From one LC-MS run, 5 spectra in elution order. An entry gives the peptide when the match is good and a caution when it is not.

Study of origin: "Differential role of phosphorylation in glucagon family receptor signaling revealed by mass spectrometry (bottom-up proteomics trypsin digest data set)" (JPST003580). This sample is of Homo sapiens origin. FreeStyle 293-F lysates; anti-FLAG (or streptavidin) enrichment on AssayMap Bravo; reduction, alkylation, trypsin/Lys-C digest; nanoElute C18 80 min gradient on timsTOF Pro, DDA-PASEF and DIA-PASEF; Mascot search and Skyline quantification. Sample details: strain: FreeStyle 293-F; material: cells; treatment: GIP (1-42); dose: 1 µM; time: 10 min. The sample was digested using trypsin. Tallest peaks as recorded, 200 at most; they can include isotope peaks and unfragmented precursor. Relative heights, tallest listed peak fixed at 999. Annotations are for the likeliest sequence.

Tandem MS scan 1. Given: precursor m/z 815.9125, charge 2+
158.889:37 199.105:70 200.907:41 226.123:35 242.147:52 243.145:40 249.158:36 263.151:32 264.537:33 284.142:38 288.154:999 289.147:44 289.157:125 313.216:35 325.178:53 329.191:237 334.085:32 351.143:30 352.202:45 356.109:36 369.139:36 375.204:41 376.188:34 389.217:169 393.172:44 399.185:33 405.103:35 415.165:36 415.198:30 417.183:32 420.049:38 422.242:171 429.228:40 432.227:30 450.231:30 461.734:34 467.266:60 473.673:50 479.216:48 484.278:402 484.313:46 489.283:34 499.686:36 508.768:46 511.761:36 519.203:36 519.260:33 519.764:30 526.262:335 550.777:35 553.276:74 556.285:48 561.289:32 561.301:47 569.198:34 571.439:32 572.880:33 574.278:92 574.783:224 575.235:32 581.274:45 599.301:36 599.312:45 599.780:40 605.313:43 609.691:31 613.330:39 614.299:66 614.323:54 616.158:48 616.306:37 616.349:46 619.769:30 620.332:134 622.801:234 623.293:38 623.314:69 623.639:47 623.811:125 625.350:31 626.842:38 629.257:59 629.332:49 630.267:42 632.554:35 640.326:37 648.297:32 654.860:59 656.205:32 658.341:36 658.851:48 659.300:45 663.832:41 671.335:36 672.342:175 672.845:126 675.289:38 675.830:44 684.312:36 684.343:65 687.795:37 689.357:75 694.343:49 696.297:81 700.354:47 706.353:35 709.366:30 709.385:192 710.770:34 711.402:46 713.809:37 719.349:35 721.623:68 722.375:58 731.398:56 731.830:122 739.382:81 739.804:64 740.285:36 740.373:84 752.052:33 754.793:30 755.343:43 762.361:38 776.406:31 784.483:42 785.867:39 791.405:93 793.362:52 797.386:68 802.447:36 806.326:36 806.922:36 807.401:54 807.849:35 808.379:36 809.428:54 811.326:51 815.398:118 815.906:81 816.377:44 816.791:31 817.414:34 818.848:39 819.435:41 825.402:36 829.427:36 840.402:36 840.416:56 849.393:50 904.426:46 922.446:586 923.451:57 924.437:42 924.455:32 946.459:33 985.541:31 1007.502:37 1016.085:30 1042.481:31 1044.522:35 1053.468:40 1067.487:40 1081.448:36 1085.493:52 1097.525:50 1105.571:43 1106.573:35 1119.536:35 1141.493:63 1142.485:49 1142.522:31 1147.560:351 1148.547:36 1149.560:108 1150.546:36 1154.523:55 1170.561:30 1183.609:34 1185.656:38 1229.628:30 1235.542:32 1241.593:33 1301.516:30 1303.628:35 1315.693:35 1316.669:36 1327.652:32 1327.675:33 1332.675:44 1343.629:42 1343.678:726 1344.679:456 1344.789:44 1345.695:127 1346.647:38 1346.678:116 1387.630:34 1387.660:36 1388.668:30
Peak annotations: 288.154 = y3 +PTA, 484.278 = y5 +PV, 709.385 = y7 +PQ, 1105.571 = y11, 243.145 = b3 +GGK, 526.262 = b5 +PE[Carbamidomethyl], 623.314 = b6 +P, 791.405 = b8 +PA, 922.446 = b9 +M, 1147.560 = b11 +PQ, 574.278 = b11 2+, 622.801 = b12 2+ +P, 1343.678 = b13 +V, 672.342 = b13 2+, 904.426 = b9-H2O, 614.299 = b12-NH3 2+, 663.832 = b13-NH3 2+, 807.401 = p-NH3 2+, 422.242 = internal-PQPV, 289.157 = y3 isotope, 672.845 = b13 2+ isotope, 923.451 = b9 isotope, 924.455 = b9 2nd isotope, 1106.573 = y11 isotope, 1344.679 = b13 isotope
First choice: GGKPE[Carbamidomethyl]PPAMPQPVPTA
Reliability: 40%
Alternatives: [Carbamidomethyl]-GGKPEPPAMPQPVPTA (prob. 30%); another sequence or form (prob. 30%)
The site of the modification is ambiguous.

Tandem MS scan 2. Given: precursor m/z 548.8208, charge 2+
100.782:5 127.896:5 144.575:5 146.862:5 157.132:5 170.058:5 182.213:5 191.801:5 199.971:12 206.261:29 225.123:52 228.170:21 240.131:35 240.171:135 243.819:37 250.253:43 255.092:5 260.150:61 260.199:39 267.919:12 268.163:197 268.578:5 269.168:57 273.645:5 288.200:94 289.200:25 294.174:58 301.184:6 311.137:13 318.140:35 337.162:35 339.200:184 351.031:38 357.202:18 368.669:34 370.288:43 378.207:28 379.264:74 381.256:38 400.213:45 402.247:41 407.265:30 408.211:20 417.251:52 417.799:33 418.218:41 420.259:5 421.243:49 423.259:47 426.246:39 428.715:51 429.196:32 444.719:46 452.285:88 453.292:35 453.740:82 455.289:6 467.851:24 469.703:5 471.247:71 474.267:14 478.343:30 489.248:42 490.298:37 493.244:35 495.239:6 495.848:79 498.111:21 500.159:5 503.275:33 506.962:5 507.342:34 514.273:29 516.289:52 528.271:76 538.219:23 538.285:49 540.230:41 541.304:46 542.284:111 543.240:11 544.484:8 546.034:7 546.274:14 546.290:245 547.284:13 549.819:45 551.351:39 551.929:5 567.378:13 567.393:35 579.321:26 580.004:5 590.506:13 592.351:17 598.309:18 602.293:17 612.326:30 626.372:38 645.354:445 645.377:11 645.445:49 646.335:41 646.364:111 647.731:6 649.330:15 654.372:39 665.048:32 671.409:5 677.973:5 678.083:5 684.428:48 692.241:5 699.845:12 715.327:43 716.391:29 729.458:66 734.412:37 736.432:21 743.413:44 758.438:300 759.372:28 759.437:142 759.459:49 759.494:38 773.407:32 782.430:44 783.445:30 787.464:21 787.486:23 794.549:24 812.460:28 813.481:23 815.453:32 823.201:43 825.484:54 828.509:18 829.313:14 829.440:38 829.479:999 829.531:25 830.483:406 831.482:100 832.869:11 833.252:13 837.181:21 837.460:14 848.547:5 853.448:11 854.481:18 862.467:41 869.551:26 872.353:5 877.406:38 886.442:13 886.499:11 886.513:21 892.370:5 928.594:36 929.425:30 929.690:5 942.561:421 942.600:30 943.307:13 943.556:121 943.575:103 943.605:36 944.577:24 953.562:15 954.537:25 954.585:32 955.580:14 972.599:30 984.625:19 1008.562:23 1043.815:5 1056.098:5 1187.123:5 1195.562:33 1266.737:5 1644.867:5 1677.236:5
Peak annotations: no ion series assigned
First choice: unassigned

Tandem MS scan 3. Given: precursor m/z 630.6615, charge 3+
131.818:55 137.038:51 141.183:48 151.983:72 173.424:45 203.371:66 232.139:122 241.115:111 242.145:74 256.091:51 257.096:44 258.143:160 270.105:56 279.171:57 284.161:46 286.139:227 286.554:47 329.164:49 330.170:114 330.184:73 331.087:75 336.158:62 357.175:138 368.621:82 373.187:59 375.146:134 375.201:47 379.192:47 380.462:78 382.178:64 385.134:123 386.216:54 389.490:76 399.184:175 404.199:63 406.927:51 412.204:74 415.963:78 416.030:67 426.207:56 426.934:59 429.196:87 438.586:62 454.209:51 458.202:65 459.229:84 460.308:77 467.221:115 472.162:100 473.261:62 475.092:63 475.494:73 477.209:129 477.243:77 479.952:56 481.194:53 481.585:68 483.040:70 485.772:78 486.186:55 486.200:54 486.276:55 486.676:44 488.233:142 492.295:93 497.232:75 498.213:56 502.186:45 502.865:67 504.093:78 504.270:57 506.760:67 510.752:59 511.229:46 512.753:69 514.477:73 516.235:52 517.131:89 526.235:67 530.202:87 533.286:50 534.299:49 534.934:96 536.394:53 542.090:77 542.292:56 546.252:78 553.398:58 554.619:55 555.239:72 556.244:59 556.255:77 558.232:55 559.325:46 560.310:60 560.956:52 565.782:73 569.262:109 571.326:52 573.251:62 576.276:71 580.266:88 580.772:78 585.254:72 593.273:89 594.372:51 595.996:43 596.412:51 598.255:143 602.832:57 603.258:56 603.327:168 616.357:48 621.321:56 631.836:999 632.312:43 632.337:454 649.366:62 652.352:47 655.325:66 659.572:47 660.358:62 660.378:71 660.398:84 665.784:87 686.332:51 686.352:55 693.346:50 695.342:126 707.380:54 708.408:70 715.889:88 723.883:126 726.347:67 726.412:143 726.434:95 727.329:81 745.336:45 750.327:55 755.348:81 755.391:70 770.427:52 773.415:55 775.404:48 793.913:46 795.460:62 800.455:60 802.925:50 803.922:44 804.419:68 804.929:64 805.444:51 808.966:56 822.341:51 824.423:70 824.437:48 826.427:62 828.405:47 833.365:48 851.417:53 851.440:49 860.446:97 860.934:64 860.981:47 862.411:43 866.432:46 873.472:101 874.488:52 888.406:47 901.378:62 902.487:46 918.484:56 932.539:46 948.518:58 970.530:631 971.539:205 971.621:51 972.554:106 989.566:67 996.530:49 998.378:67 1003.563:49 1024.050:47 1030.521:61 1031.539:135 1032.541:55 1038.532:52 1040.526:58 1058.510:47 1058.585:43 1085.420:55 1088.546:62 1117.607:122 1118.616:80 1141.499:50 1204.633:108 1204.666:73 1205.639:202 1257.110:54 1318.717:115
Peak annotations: 460.308 = y4, 726.412 = y6 +HE, 873.472 = y7 +F, 970.530 = y8 +P, 485.772 = y8 2+, 1117.607 = y9 +F, 1204.633 = y10 +S, 723.883 = y12 2+ +EL, 802.925 = y14 2+ +AS, 286.139 = b2 +[Carbamidomethyl]-ID, 357.175 = b3 +A, 573.251 = b5 +SE, 686.332 = b6 +L, 708.408 = y6-H2O, 793.913 = y14-H2O 2+, 851.417 = y15-H2O 2+, 555.239 = b5-H2O, 755.348 = b7-H2O, 258.143 = a2, 467.221 = internal-HESI, 511.229 = internal-PFHE, 486.276 = y8 2+ isotope, 971.539 = y8 isotope, 1118.616 = y9 isotope
First choice: [Carbamidomethyl]-IDASELSFPFHESILK
Reliability: 70%
Alternatives: another sequence or form (prob. 30%)

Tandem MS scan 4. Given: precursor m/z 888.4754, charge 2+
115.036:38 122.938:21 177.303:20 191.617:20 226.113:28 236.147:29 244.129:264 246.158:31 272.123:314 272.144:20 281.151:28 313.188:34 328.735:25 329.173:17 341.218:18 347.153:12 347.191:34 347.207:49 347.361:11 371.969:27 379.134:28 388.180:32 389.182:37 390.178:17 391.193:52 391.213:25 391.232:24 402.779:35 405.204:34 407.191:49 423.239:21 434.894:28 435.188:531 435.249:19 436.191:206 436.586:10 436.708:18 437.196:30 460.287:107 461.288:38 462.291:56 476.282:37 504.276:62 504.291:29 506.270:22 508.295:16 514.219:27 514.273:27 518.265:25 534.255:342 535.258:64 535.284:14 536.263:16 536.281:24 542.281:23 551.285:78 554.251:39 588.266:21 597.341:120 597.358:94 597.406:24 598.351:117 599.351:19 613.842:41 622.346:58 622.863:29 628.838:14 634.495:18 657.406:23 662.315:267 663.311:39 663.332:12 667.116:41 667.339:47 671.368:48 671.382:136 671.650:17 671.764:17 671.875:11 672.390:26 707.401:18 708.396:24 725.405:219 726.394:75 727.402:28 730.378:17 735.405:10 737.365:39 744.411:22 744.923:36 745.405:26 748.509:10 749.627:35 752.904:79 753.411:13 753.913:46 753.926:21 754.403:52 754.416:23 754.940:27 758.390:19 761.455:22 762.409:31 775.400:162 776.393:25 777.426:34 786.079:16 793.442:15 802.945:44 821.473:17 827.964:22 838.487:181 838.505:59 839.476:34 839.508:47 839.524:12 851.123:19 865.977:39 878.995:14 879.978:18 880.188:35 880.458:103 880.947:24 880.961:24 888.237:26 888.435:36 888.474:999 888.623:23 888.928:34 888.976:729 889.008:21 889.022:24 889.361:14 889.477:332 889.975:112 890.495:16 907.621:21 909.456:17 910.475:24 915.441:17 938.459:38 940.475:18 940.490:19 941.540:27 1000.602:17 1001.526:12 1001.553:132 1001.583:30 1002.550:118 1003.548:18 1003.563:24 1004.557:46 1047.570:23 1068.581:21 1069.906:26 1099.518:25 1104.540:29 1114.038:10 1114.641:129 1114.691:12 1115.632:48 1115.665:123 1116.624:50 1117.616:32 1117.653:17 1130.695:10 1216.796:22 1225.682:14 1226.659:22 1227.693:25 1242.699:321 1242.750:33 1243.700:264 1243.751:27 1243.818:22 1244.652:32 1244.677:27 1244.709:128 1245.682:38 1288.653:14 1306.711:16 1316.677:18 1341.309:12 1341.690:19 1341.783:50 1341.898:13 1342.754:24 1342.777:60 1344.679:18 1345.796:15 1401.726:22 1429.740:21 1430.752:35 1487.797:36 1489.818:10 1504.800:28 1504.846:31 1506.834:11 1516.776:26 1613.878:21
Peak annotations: 246.158 = y2 +AR, 347.207 = y3 +T, 460.287 = y4 +L, 597.341 = y5 +H, 725.405 = y6 +Q, 838.487 = y7 +L, 1001.553 = y8 +Y, 1114.641 = y9 +L, 1242.699 = y10 +Q, 1341.783 = y11 +V, 671.382 = y11 2+, 1504.846 = y12 +Y, 752.904 = y12 2+, 272.123 = b2 +[Carbamidomethyl]-DV, 435.188 = b3 +Y, 534.255 = b4 +V, 662.315 = b5 +Q, 775.400 = b6 +L, 938.459 = b7 +Y, 1316.677 = b10 +LQH, 1429.740 = b11 +L, 707.401 = y6-H2O, 821.473 = y7-NH3, 1225.682 = y10-NH3, 1487.797 = y12-NH3, 744.411 = y12-NH3 2+, 793.442 = y13-H2O 2+, 244.129 = a2, 407.191 = a3, 879.978 = p-NH3 2+, 888.474 = p 2+, 341.218 = internal-VQL, 436.191 = b3 isotope, 437.196 = b3 2nd isotope, 461.288 = y4 isotope, 535.258 = b4 isotope, 536.263 = b4 2nd isotope, 753.411 = y12 2+ isotope, 888.976 = p 2+ isotope, 1002.550 = y8 isotope, 1003.548 = y8 2nd isotope, 1243.700 = y10 isotope, 1342.777 = y11 isotope, 1430.752 = b11 isotope
First choice: [Carbamidomethyl]-DVYVQLYLQHLTAR
Reliability: 75%
Alternatives: another sequence or form (prob. 25%)

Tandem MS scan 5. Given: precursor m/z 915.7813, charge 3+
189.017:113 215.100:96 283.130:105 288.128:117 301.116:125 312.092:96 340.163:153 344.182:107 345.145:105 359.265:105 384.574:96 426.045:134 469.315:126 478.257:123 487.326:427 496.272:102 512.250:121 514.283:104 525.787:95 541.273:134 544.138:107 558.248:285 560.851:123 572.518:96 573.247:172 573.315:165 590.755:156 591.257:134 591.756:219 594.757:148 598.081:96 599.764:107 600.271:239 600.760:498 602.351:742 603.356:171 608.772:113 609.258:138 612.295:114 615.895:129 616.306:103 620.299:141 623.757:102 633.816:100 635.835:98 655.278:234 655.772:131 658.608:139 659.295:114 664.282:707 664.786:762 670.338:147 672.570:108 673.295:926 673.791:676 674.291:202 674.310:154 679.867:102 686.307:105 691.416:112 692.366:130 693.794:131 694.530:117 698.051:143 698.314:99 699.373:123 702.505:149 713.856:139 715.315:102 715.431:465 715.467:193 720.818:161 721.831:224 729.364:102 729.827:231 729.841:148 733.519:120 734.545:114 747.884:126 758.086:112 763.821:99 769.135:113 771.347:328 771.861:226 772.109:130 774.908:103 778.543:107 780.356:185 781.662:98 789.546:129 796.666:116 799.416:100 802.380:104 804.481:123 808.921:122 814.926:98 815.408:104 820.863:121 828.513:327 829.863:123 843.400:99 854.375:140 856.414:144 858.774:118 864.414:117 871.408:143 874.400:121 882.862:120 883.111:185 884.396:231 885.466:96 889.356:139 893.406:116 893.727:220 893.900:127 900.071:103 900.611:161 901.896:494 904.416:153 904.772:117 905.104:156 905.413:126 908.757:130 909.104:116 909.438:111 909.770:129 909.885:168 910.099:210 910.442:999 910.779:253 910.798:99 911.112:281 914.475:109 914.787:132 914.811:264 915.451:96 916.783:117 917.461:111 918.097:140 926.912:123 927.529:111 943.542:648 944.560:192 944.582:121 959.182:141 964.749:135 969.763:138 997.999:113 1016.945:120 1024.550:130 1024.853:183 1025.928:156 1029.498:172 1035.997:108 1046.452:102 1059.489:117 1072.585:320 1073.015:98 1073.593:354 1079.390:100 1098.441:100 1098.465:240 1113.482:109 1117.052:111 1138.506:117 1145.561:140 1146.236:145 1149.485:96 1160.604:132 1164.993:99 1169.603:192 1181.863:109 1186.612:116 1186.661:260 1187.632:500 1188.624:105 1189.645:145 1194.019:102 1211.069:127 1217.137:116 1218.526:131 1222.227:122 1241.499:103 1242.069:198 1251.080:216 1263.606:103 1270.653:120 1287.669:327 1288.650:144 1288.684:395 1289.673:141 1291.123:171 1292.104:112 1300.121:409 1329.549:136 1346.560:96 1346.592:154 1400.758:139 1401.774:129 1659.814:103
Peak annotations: 359.265 = y3 +LVK, 487.326 = y4 +Q, 602.351 = y5 +D, 715.431 = y6 +L, 828.513 = y7 +L, 943.542 = y8 +D, 1072.585 = y9 +E, 1186.612 = y10 +N, 1287.669 = y11 +T, 1400.758 = y12 +L, 558.248 = b4, 608.772 = b10 2+, 673.295 = b11 2+ +E, 729.827 = b12 2+ +L, 780.356 = b13 2+ +T, 901.896 = b15 2+ +NE, 1194.019 = b20 2+, 1300.121 = b22 2+ +LV, 469.315 = y4-H2O, 1169.603 = y10-NH3, 1270.653 = y11-NH3, 635.835 = y11-NH3 2+, 692.366 = y12-NH3 2+, 655.278 = b5-H2O, 1098.465 = b9-NH3, 599.764 = b10-H2O 2+, 664.282 = b11-H2O 2+, 664.786 = b11-NH3 2+, 720.818 = b12-H2O 2+, 771.347 = b13-H2O 2+, 1242.069 = b21-NH3 2+, 1291.123 = b22-H2O 2+, 215.100 = internal-DV, 344.182 = internal-TEL, 603.356 = y5 isotope, 673.791 = b11 2+ isotope, 674.291 = b11 2+ 2nd isotope, 1073.593 = y9 isotope
First choice: [Carbamidomethyl]-QEDKDDLDVTELTNEDLLDQLVK
Reliability: 30%
Alternatives: QE[Carbamidomethyl]DKDDLDVTELTNEDLLDQLVK (prob. 10%); QED[Carbamidomethyl]KDDLDVTELTNEDLLDQLVK (prob. 5%); another sequence or form (prob. 55%)
The site of the modification is ambiguous.